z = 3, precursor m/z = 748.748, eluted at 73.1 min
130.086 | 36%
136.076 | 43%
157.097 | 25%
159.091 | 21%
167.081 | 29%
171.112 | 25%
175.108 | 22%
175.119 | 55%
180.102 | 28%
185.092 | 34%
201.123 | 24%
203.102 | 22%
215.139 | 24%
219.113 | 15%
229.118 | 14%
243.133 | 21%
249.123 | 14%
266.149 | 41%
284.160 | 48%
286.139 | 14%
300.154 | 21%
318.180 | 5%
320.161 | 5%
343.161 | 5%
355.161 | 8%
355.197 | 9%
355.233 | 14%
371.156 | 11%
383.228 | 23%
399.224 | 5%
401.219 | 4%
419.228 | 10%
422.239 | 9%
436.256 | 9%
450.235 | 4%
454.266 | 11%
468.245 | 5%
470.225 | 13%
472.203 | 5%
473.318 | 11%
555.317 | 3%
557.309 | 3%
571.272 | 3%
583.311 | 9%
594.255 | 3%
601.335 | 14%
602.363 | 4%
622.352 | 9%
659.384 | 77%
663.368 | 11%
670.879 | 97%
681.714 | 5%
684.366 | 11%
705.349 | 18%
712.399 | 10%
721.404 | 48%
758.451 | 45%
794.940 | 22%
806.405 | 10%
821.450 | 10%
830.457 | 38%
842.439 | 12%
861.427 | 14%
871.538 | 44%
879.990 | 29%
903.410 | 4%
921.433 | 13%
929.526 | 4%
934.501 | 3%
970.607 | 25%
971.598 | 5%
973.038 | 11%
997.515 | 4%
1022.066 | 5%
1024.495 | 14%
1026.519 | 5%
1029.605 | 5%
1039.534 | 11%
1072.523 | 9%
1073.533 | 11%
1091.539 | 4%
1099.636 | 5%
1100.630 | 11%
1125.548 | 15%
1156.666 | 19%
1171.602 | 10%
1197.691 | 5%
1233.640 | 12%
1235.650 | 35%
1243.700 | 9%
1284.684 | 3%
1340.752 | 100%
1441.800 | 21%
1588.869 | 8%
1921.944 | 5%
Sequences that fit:
#1 TTPSVVAFTPSGEVLVGEVAKR 99%
Modifications: none
Formula: C100H166N26O32
Monoisotopic mass: 2243.2161 Da
Share of listed intensity explained: 67%
Bonds covered: 17 of 21
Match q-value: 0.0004
Observed mass: 2243.222 Da
Stretches of unproven order: G12-E13, V19-K21
Annotated peaks: 157.10 -> VG internal, 171.11 -> VA internal, 175.11 -> a2, 175.12 -> y1, 185.09 -> b2-H2O, 201.12 -> EV-CO internal, 203.10 -> b2, 219.11 -> AF internal, 229.12 -> EV internal, 249.12 -> FT internal, 266.15 -> PSV-H2O internal, 284.16 -> PSV internal, 286.14 -> TPS internal, 300.15 -> b3, 318.18 -> VAF internal, 320.16 -> AFT internal, 343.16 -> TPSG internal, 371.16 -> PSGE internal, 383.23 -> PSVV internal, 399.22 -> GEVL internal, 419.23 -> VAFT internal, 454.27 -> PSVVA internal, 468.25 -> b5-H2O, 470.23 -> PSGEV internal, 473.32 -> y4, 583.31 -> PSGEVL internal, 601.34 -> PSVVAF internal, 602.36 -> y5, 622.35 -> y12^2, 659.38 -> y6, 670.88 -> y13^2, 712.40 -> y14-H2O^2, 721.40 -> y14^2, 758.45 -> y7, 794.94 -> y15^2, 821.45 -> y16-H2O^2, 830.46 -> y16^2, 871.54 -> y8, 879.99 -> y17^2, 929.53 -> y18^2, 970.61 -> y9, 973.04 -> y19^2, 1156.67 -> y11, 1243.70 -> y12, 1340.75 -> y13, 1441.80 -> y14, 1588.87 -> y15

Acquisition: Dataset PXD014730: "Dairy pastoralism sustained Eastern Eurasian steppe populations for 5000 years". enzyme=trypsin. Acquisition was done on Q Exactive.